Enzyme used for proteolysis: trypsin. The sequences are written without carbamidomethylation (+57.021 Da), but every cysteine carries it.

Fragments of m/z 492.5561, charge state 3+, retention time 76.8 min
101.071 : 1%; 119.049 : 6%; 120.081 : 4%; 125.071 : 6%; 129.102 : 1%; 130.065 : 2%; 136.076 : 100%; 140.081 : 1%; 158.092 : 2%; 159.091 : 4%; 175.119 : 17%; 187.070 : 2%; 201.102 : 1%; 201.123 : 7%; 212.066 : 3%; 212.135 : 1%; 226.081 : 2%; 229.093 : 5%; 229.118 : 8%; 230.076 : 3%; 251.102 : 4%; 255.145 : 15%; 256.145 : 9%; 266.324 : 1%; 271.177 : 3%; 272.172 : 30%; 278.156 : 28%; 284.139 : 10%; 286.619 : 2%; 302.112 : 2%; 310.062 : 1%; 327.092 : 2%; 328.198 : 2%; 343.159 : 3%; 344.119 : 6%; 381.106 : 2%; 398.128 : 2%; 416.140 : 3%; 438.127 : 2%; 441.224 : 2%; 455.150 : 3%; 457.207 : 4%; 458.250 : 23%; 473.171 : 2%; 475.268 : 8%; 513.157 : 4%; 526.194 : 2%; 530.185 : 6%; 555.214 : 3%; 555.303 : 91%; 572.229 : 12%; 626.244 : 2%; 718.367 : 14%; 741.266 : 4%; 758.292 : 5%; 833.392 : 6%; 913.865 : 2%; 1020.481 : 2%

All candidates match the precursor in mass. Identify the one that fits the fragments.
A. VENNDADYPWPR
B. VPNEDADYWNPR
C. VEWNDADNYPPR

Candidate A. A count of matched b and y ions gives 12 for A, 2 for B and 3 for C.

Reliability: very strong
Fragment ions: 175.119 -> y1, 272.172 -> y2, 458.250 -> y3, 555.303 -> y4, 278.156 -> y4++, 718.367 -> y5, 833.392 -> y6, 229.118 -> b2, 343.159 -> b3, 457.207 -> b4, 572.229 -> b5, 758.292 -> b7, 158.092 -> y1-NH3, 255.145 -> y2-NH3, 441.224 -> y3-NH3, 626.244 -> b6-NH3, 741.266 -> b7-NH3, 201.123 -> a2, 187.070 -> int DA, 229.093 -> int NN, 230.076 -> int ND, 256.145 -> int PW-CO, 284.139 -> int PW, 344.119 -> int NND, 416.140 -> int NDAD, 136.076 -> imm Y, 159.091 -> imm W